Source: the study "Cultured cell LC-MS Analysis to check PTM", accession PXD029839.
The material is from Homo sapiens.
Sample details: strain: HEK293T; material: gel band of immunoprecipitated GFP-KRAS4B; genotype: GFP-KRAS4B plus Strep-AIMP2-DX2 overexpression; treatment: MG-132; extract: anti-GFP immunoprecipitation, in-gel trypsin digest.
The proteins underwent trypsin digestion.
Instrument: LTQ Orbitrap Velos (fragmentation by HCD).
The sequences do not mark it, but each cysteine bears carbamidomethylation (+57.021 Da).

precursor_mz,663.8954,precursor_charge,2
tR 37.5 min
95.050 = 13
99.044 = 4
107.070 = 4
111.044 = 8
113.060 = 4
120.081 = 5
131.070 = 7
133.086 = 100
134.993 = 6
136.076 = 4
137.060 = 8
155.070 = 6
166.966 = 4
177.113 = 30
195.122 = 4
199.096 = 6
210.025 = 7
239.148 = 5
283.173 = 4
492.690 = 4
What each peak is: no assignments
First choice: not identified